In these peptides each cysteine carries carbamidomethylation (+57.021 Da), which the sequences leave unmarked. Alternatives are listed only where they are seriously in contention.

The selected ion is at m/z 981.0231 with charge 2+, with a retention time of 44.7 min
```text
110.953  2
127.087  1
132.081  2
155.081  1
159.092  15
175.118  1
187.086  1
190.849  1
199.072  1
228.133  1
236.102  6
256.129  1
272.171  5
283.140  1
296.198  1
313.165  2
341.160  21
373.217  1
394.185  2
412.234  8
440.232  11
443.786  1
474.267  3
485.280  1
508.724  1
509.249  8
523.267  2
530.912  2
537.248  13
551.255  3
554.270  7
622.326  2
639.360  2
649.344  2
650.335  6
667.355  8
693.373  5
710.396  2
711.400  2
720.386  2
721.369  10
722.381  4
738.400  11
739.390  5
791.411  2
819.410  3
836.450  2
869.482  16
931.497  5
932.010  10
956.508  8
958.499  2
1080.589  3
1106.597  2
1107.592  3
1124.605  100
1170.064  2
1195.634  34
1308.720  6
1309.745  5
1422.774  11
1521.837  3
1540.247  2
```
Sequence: (ac)-GPGWVNLAPASPGQLTTPR (highly likely, 90%)
Modifications: acetylation on the N-terminus
Monoisotopic mass: 1960.0167 Da
Precursor mass error: +7.6 ppm
Measured neutral mass: 1960.032 Da
Residues the ladder does not order: P2-W4, P9-A10, P12-L15
Marked peaks:
127.09: internal PG-CO
155.08: internal PG
159.09: immonium W
175.12: y1
228.13: internal NL
236.10: b3-H2O
256.13: internal PAS
272.17: y2
283.14: internal PGQ
341.16: internal PGW
373.22: y3
474.27: y4
554.27: internal PGWVN
667.36: internal PGWVNL
819.41: b8-H2O
869.48: y8
931.50: y18^2
956.51: y9
1106.60: y11-H2O
1107.59: y11-NH3
1124.61: y11
1195.63: y12
1308.72: y13
1422.77: y14
1521.84: y15

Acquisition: The sample comes from Homo sapiens. Digested with trypsin. The experiment used HCD for fragmentation.